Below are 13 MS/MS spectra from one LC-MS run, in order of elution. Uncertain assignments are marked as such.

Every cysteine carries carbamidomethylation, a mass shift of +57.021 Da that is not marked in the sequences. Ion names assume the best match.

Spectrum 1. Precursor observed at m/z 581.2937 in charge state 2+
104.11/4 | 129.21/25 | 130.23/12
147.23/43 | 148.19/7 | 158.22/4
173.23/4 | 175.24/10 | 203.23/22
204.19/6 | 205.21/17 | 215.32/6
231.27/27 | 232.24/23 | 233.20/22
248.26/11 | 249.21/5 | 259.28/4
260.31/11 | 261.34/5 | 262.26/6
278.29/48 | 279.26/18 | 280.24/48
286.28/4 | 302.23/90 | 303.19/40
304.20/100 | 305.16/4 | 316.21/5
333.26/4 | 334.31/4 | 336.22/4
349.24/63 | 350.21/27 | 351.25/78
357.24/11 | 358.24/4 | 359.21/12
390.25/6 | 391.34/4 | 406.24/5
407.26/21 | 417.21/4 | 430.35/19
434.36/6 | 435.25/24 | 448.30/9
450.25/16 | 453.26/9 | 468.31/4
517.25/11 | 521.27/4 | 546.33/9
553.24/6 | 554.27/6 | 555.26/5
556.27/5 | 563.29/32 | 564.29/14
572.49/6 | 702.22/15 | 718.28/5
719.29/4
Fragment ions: none
Call: no reliable match

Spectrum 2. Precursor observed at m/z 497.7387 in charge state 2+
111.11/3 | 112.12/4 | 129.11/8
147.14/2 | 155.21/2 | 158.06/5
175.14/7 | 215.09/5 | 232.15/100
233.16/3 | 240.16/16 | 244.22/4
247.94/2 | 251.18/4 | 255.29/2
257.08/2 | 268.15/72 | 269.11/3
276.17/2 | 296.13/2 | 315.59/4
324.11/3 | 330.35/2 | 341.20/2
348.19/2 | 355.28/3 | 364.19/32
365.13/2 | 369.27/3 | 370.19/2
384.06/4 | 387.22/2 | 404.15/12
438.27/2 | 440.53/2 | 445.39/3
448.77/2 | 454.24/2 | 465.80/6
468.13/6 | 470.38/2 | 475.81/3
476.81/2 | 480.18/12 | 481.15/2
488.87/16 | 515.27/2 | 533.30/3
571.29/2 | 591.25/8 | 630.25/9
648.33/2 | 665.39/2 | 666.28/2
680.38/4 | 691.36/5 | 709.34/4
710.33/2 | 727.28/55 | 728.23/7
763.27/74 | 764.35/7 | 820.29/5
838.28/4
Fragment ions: y1 = 175.14; y2 = 232.15; b2 = 244.22; b6 = 763.27; b7 = 820.29; y1-17 = 158.06; y2-17 = 215.09; precursor-18^2 = 488.87; b6 isotope = 764.35
Call: ENREYAGR, probability 0.30; else another sequence or form, probability 0.70

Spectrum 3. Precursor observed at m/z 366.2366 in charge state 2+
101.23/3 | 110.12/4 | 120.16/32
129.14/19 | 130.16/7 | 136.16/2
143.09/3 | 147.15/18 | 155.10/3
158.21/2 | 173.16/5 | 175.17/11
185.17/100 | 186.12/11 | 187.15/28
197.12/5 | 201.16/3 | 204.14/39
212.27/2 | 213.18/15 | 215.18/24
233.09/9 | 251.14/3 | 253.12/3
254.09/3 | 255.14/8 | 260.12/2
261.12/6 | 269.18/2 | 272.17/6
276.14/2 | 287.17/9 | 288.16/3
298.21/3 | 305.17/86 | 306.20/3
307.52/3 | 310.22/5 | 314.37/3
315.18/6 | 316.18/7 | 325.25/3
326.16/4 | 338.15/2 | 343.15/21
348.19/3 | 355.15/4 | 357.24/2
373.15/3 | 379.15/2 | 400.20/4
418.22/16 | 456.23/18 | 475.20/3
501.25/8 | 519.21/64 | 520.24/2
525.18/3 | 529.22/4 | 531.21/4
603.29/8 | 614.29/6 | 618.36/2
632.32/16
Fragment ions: y1 = 147.15; y2 = 204.14; y3 = 305.17; y4 = 418.22; y5 = 519.21; y6 = 632.32; b2 = 213.18; y1-18 = 129.14; y2-17 = 187.15; y3-18 = 287.17; y4-18 = 400.20; y5-18 = 501.25; a2 = 185.17; y5 isotope = 520.24
Call: VITLTGK, probability 0.98
Mass error: -0.3 ppm; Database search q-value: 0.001; Stretches of unproven order: none

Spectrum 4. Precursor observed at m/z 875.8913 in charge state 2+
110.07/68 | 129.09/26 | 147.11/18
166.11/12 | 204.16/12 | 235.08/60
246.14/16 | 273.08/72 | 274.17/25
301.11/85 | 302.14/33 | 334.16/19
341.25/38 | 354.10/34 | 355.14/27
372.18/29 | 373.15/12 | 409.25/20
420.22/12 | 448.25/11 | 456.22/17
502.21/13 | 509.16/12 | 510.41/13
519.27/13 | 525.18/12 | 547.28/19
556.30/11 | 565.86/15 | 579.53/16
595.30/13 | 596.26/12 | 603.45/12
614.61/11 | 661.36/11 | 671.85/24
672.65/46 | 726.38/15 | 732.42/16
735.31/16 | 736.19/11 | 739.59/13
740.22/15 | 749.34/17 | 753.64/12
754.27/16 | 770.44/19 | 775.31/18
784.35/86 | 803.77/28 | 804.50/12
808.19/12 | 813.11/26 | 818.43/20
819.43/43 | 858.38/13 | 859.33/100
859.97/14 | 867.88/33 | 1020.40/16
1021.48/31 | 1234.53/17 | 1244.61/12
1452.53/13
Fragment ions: none
Call: unknown

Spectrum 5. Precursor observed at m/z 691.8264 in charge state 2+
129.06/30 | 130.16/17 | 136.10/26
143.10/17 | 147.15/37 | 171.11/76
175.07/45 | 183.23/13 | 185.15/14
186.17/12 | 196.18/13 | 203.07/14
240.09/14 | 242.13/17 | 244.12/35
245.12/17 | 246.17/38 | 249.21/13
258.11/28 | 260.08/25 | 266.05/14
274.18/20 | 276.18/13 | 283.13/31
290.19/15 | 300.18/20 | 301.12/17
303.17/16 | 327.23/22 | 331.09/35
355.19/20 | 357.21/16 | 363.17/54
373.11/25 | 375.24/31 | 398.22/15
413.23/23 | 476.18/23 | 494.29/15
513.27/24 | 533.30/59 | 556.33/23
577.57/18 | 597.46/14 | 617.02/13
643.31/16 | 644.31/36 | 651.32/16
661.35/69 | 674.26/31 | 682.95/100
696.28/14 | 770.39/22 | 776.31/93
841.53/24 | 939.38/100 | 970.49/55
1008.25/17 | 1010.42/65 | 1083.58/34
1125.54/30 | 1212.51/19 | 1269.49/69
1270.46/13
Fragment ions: none
Call: no reliable match

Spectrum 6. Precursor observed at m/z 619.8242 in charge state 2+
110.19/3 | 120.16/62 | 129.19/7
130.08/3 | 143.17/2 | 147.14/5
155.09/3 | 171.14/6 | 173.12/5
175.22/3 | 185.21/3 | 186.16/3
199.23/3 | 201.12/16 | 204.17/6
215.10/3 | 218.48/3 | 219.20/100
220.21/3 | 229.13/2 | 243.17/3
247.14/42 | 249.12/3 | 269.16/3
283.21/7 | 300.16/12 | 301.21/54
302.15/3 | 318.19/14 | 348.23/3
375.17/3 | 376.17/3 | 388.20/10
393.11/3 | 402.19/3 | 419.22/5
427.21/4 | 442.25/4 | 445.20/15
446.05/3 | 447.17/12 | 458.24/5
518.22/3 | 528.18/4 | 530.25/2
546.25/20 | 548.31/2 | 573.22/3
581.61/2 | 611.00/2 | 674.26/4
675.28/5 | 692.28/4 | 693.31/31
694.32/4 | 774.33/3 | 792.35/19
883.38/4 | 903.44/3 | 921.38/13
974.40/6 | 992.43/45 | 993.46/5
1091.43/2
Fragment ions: none
Call: no confident match

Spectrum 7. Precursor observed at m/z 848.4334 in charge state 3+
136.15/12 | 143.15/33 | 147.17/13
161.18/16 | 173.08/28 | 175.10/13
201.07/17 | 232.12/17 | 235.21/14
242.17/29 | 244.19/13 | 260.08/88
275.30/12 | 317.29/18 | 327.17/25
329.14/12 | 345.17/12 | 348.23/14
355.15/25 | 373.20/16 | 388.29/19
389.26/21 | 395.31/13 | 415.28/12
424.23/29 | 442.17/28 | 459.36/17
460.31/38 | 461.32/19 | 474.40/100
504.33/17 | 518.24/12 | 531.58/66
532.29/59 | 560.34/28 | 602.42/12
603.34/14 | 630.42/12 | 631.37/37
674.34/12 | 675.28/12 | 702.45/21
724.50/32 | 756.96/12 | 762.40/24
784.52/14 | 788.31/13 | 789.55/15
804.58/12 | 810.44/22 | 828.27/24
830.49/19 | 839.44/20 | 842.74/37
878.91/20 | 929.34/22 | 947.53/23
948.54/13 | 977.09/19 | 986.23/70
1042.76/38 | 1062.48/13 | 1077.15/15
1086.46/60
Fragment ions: none
Call: not identified

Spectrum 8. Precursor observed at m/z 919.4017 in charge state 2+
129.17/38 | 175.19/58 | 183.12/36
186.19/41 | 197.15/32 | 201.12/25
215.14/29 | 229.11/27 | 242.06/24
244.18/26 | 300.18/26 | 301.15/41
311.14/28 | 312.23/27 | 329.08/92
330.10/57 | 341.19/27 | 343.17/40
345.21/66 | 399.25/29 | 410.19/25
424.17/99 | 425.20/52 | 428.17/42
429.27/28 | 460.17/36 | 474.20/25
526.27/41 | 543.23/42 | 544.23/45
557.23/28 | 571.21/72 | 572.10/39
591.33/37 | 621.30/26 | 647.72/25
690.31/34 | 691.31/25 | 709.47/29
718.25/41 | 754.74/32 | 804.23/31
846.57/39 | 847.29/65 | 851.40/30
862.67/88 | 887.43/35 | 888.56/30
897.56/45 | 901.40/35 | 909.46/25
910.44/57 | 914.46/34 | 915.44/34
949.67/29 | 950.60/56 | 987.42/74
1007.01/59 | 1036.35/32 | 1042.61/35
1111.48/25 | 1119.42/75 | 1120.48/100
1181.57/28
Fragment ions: none
Call: no peptide assigned

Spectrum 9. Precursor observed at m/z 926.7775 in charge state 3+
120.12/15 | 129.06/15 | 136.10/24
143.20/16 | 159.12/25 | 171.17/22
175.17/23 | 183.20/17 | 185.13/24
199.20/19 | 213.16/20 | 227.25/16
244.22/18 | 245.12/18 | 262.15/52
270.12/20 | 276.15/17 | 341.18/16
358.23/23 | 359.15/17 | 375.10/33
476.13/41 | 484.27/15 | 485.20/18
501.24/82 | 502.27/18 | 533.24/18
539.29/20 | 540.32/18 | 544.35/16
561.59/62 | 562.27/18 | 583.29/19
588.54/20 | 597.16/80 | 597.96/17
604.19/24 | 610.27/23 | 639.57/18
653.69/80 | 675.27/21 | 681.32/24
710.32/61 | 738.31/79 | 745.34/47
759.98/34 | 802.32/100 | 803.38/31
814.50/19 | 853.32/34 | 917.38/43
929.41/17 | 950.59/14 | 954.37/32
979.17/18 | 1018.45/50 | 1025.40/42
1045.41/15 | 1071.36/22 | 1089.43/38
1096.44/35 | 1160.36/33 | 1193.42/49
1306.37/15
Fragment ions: none
Call: none found

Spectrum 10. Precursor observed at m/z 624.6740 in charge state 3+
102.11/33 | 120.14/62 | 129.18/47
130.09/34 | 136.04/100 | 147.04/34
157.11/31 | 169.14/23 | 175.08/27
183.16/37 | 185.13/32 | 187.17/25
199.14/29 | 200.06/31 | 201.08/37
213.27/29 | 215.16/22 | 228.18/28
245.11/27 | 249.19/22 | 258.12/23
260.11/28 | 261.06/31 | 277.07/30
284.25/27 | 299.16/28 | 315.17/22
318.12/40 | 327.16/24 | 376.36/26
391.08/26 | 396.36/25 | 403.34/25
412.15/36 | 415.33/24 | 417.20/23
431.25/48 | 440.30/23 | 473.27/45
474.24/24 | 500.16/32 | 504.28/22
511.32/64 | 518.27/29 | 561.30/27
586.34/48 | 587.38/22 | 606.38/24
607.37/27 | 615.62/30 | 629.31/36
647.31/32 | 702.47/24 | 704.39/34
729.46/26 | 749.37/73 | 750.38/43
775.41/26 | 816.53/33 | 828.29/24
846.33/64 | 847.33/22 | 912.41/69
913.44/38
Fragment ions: none
Call: none found

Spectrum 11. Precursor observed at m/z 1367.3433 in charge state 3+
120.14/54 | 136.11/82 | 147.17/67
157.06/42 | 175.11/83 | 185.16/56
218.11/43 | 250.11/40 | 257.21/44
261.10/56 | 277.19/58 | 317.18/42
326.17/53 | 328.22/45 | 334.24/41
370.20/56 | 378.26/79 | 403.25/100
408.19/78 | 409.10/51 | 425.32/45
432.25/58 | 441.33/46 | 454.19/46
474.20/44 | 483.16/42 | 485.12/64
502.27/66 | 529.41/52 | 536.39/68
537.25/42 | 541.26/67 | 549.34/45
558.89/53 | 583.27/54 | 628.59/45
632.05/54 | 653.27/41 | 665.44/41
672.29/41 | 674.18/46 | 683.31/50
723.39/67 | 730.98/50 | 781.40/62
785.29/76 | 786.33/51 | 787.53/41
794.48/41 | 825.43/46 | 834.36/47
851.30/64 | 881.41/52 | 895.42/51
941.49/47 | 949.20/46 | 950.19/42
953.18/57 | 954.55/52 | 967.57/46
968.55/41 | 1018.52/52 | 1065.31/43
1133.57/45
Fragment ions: none
Call: not identified

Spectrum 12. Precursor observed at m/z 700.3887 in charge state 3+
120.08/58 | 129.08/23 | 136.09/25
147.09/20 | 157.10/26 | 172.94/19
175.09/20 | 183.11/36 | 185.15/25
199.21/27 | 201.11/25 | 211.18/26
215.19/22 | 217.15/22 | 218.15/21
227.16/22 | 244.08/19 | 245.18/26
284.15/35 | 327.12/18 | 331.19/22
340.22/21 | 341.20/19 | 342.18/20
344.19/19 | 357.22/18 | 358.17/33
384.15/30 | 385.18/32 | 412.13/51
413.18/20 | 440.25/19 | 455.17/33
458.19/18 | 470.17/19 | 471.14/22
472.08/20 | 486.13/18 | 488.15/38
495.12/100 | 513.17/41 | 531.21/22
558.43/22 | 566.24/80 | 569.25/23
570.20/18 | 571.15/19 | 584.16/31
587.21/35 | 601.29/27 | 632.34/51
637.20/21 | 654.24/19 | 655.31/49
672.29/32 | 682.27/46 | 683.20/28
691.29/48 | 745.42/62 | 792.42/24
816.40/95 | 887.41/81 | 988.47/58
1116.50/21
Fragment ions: none
Call: no reliable match

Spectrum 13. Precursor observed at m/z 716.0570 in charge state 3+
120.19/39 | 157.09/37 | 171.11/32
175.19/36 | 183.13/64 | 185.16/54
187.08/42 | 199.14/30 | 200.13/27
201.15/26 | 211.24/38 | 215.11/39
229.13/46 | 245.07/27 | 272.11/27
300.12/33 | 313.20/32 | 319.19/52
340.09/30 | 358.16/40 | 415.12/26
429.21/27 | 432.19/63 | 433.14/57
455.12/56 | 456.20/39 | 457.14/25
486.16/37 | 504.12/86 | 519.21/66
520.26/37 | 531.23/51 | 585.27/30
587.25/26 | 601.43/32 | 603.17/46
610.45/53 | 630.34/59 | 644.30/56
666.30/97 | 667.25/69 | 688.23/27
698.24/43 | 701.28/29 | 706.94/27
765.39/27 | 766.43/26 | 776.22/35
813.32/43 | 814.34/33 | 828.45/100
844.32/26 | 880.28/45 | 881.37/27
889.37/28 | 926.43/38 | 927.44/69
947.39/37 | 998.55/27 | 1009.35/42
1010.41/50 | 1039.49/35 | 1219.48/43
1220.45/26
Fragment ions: none
Call: unknown

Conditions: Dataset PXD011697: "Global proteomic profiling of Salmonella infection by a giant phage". Sample species: Salmonella phage SPN3US. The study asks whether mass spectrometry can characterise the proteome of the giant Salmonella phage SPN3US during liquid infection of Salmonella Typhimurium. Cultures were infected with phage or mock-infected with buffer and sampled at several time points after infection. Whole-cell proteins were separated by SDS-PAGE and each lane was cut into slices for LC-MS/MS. Conditions of this sample: material: cells; medium: M9CA medium with glucose. Protease used: trypsin. The experiment used Orbitrap Fusion Lumos as its mass spectrometer. Low-resolution MS/MS; allow 0.5 m/z on fragment masses.